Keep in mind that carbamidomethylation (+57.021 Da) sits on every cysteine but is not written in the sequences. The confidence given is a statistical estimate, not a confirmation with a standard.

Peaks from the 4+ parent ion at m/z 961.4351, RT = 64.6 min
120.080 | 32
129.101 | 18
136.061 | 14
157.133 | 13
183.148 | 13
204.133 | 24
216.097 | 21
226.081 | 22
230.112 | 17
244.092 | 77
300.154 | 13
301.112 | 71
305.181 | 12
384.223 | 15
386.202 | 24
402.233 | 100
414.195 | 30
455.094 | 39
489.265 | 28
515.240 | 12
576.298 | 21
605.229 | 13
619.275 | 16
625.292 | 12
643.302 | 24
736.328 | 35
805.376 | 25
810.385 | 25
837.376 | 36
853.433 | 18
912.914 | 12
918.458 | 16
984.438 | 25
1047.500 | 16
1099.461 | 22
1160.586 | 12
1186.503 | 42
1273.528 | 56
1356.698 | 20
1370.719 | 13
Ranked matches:
1. NEGITQPLPDS[+79.9663]PKPMGTDQAIDALSSDFTCSSPTGK - probable, 90%
Modifications: phosphorylation on S11
Elemental formula: C158H253N42O63PS2
Calculated mass: 3841.7064 Da
Matched intensity: 79%
Organism: Mus musculus
Observed mass: 3841.711 Da
Stretches of unproven order: N1-E2, P7-L8, P9-L24, G35-K36
Assigned peaks: 402.233 = y4+; 244.092 = b2+; 301.112 = b3+; 1273.528 = y12+; 1186.503 = y11+; 837.376 = y8+; 736.328 = y7+; 120.080 = Imm-F; 414.195 = b4+; 489.265 = y5+; 984.438 = y9+; 204.133 = y2+; 386.202 = a4+; 643.302 = b6+; 226.081 = b2-H2O+; 1099.461 = y10+; 216.097 = a2+; 576.298 = y6+; 853.433 = b8+; 129.101 = y1-H2O+; 230.112 = internal-TQ; 1047.500 = b10-H2O+; 384.223 = y4-H2O+; 300.154 = internal-EGI; 605.229 = internal-PDS[+79.9663]PK; 625.292 = b6-H2O+; 305.181 = y3+; 515.240 = b5+

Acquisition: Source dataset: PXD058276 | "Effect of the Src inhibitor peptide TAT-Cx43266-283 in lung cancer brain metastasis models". organism=Mus musculus. Sample conditions: extract: phosphopeptides (titanium dioxide enrichment). The protease here was trypsin. Note that the instrument was Q Exactive.